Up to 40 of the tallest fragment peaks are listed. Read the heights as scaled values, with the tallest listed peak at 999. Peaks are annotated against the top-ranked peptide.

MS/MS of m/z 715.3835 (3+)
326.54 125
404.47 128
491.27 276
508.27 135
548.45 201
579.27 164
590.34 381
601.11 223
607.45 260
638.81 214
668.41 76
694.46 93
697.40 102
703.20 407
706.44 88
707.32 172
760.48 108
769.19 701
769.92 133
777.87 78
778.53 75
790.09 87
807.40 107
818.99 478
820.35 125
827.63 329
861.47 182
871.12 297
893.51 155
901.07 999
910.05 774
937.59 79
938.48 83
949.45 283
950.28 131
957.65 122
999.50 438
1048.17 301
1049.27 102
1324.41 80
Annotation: y17-H2O^2+ at 901.07 | y17^2+ at 910.05 | y14^2+ or b15-H2O^2+ at 769.19 | b19^2+ at 999.50 | y5 at 590.34 | b16^2+ at 827.63 | b17^2+ at 871.12 | y4 at 491.27 | b6 at 607.45 | y8 at 861.47 | y18-H2O^2+ at 957.65 | y14-H2O^2+ at 760.48 | b7 at 694.46 | b15^2+ at 777.87 | y12-H2O^2+ at 668.41
Sequences that fit:
* VLLPALSPTMEMGTIVSWAK | 0.90
Mods: none
Error: -6.3 ppm
Bonds covered: 8 of 19
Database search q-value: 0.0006
From protein: Acetyltransferase component of pyruvate dehydrogenase complex (BEMITA_LOCUS8955, A0A7S5HG19)
Location: 79-98
Residues whose order the peaks leave open: V1-L3, P4-L6, P8-M12, G13-I15, W18-A19

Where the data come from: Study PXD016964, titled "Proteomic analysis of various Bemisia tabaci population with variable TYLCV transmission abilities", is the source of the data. The sample derives from Bemisia tabaci. Experimental condition: material: whole adult insects; medium: cotton seedlings. Protein cleavage by trypsin. The instrument used was LTQ Orbitrap Velos. Low-resolution MS/MS; allow 0.5 m/z on fragment masses.